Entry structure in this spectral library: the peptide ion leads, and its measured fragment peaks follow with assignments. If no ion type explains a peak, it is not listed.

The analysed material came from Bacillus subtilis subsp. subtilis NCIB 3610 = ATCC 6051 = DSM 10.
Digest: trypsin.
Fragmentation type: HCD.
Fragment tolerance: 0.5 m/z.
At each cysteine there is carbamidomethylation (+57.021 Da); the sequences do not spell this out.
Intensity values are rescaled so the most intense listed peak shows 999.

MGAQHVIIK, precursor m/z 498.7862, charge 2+
260.18|999 y2;355.23|125 y3-H2O
369.32|102 y6++ or b7++;373.17|269 y3
374.18|74 y3 13C;388.21|74 b4
404.82|304 y7++;433.43|718 y8++
472.28|209 y4;525.17|203 b5
526.17|81 b5 13C;606.19|348 b6-H2O
609.28|313 y5;610.33|93 y5 13C
624.18|427 b6;625.13|96 b6 13C
719.30|214 b7-H2O;737.29|563 y6 or b7
808.40|222 y7;809.37|76 y7 13C
850.38|142 b8;851.43|75 b8 13C
865.47|527 y8;866.52|127 y8 13C
Confidence in the match: 99%

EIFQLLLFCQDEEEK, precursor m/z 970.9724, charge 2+
215.20|507 a2;225.04|150 b2-H2O
243.10|588 b2;258.14|168 y2-H2O
276.15|999 y2;372.15|234 b3-H2O
390.18|304 b3;391.15|100 b3 13C
405.12|159 y3;469.16|155 y7++
500.18|381 b4-H2O;518.11|362 b4
519.28|161 b4 13C;534.17|273 y4
535.16|126 y4 13C;613.27|227 b5-H2O
631.28|496 b5;632.31|224 b5 13C
649.24|161 y5;777.31|185 y6
937.40|515 y7;1084.40|718 y8
1197.44|516 y9
Confidence in the match: 99%

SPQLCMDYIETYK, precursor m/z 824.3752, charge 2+
292.16|481 y2-H2O;295.15|486 b3-H2O
310.23|957 y2;313.16|957 b3
398.20|516 a4;411.20|911 y3
412.27|303 y3 13C;426.21|662 b4
540.14|999 y4;541.11|292 y4 13C
586.20|396 b5;700.26|459 b6-NH3
815.41|314 precursor-H2O++;816.34|683 y6
1062.45|758 y8
Confidence in the match: 99%

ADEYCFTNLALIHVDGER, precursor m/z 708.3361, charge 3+
316.17|666 b3;361.24|977 y3
476.17|349 y4;562.02|420 y10++
575.18|427 y5;712.27|999 y6
713.24|393 y6 13C;743.09|548 y13++
825.24|599 y7;904.31|230 y15++
938.44|443 y8;1009.46|505 y9
Confidence in the match: 99%

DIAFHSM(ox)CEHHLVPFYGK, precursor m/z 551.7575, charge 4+
201.10|999 a2;204.11|118 y2
229.11|144 b2;300.17|74 b3
306.29|81 y5++;367.21|153 y3
480.95|110 y8++ or b8-H2O++;514.17|53 y4
586.90|263 y14+++;611.20|334 y5
612.29|74 y5 13C;635.88|116 y15+++
659.62|549 y16+++;811.09|108 y13++
Confidence in the match: 99%

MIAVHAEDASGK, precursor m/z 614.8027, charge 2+
204.17|151 y2;217.10|999 a2
245.11|555 b2;273.16|23 y3-H2O
291.18|158 y3;298.14|25 b3-H2O
316.12|662 b3;344.12|43 y4-H2O
362.23|244 y4;363.19|19 y4 13C
387.20|102 a4;407.78|643 y8++
415.14|62 b4;416.10|19 b4 13C
457.26|167 y9++;459.18|22 y5-H2O
477.21|110 y5;492.76|419 y10++
524.26|166 a5;549.41|124 y11++
552.18|148 b5;553.17|38 b5 13C
623.24|110 b6;677.27|479 y7
678.36|85 y7 13C;752.19|26 b7
796.21|52 y8-H2O;797.14|21 y8-H2O 13C
814.27|653 y8;815.29|178 y8 13C
867.35|80 b8;868.24|22 b8 13C
913.25|149 y9;914.30|61 y9 13C
938.40|46 b9;984.41|370 y10
985.46|132 y10 13C;1025.37|20 b10
1097.48|36 y11
Confidence in the match: 99%